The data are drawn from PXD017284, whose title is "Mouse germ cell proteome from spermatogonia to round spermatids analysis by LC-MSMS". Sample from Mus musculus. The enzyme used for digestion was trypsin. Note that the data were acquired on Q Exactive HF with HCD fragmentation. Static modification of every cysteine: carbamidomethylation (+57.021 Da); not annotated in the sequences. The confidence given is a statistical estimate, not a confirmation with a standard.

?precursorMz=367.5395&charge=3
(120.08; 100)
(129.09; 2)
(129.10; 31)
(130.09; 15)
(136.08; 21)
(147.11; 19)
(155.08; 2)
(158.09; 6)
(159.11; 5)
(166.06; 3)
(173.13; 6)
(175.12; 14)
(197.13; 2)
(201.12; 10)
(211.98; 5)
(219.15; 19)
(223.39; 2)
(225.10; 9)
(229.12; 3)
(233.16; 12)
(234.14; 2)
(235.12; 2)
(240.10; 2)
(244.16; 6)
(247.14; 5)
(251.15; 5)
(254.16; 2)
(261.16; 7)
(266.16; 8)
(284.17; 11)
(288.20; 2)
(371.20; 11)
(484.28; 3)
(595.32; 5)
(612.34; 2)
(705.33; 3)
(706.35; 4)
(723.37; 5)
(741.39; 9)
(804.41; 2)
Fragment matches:
F immonium	120.08
y1-H2O	129.10
internal-FV-CO	219.15
y1	147.11
y1-NH3	130.09
a2	233.16
y3	371.20
y2	284.17
internal-LS	201.12
internal-SH	225.10
y6	741.39
y2-H2O	266.16
b2	261.16
internal-LS-CO	173.13
y5-NH3	595.32
internal-FV	247.14
y6-H2O	723.37
internal-VE	229.12
y4	484.28
y5	612.34
Putative peptide: LFVEQLSHK - 99%
Modifications: none
Elemental formula: C51H81N13O14
Calculated monoisotopic mass: 1099.6026 Da
Bonds covered: 7 of 8
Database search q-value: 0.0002
Stretches of unproven order: L1-F2